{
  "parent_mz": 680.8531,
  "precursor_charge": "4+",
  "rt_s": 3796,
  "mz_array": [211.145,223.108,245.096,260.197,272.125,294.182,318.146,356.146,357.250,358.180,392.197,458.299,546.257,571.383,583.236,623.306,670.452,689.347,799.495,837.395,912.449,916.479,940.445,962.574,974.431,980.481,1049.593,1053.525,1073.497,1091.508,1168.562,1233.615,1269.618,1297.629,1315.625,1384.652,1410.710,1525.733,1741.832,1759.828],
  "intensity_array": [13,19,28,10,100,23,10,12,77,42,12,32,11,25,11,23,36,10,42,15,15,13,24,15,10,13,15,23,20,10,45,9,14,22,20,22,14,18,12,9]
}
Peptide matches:
  M[+15.9949]PLPPHPGHPGYINFSYEVLTPLK [99%]
Mods: oxidation on M1
Monoisotopic mass: 2719.3832 Da
Share of listed intensity explained: 54%
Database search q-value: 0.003
Source protein: Amelogenin, X isoform (AMELX, Q99217)
Residues: 17-40
Protein's organism: Homo sapiens
Precursor neutral mass: 2719.383 Da
Stretches of unproven order: M1-P2, P4-H6, P7-H9, P10-Y12, N14-F15, S16-Y17, L23-K24
Fragment assignments: 260.20 -> y2, 357.25 -> y3, 458.30 -> y4, 571.38 -> y5, 670.45 -> y6, 799.50 -> y7, 1049.59 -> y9, 245.10 -> b2, 358.18 -> b3, 689.35 -> b6, 980.48 -> b9, 1297.63 -> b12, 1410.71 -> b13, 294.18 -> b3-CH4SO, 916.48 -> b9-CH4SO, 1233.62 -> b12-CH4SO, 1741.83 -> b16-NH3, 1269.62 -> a12, 211.15 -> internal PL, 318.15 -> internal PGY, 623.31 -> internal PPHPGH

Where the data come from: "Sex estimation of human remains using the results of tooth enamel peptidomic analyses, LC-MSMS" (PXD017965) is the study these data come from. The sample is from Homo sapiens. The study tests whether LC-MS/MS peptidomics of tooth enamel can estimate the sex of human remains by detecting X- and Y-chromosome amelogenin peptides. Teeth from 23 individuals of different archaeological age, preservation state and tooth generation (deciduous and permanent) were acid-etched and analysed. Two teeth were etched three times in succession; the others were etched once. Recorded for this sample: material: tooth enamel (archaeological remains). Data were acquired on peptides that had not been treated with a protease. Measurements were performed with Q Exactive as the instrument.